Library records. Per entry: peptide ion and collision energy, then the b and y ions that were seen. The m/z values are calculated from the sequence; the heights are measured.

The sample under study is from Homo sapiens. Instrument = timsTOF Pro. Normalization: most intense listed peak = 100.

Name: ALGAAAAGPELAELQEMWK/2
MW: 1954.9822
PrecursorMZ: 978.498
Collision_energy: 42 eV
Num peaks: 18
242.150 47 b3
313.187 49 b4
384.224 41 b5
455.261 68 b6
464.233 18 y3
526.298 100 b7
583.320 59 b8
593.275 35 y4
680.373 35 b9
721.334 38 y5
809.415 56 b10
834.418 34 y6
922.499 18 b11
963.460 10 y7
993.536 9 b12
1034.498 28 y8
1373.677 29 y11
1430.698 21 y12

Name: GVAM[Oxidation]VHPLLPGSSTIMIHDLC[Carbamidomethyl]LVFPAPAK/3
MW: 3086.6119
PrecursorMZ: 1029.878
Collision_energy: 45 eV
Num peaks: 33
228.134 48 b3
315.203 100 y3
375.170 42 b4
474.238 43 b5
483.293 92 y5
516.289 49 b10++
611.297 54 b6
630.361 91 y6
682.356 52 b14++
684.361 67 y12++
729.429 41 y7
806.423 56 y14++
821.434 12 b8
842.513 68 y8
860.960 77 b17++
862.965 65 y15++
934.518 73 b9
957.005 61 y17++
987.003 48 b19++
1002.544 52 y9
1031.571 10 b10
1043.545 50 b20++
1077.558 59 y20++
1115.628 10 y10
1123.560 59 b21++
1180.102 97 b22++
1229.636 56 b23++
1230.655 64 y11
1239.168 11 y23++
1303.171 54 b24++
1307.698 52 y24++
1367.714 42 y12
1387.216 49 b26++

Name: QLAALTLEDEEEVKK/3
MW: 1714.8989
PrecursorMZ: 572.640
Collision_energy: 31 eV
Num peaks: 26
242.150 36 b2
275.208 41 y2
313.187 27 b3
374.276 61 y3
384.224 69 b4
438.719 41 y7++
497.308 31 b5
503.240 41 y8++
503.319 25 y4
559.782 44 y9++
598.356 59 b6
610.306 29 y10++
632.361 33 y5
666.848 73 y11++
702.367 52 y12++
711.440 55 b7
737.885 41 y13++
761.404 30 y6
785.404 34 b14++
794.427 54 y14++
840.483 14 b8
876.431 100 y7
1005.474 39 y8
1118.558 36 y9
1219.605 19 y10
1332.689 32 y11

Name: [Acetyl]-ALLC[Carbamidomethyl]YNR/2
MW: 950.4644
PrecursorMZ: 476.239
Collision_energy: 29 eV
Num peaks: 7
227.139 14 b2
289.162 13 y2
340.223 2 b3
452.225 5 y3
612.256 100 y4
725.340 29 y5
838.424 2 y6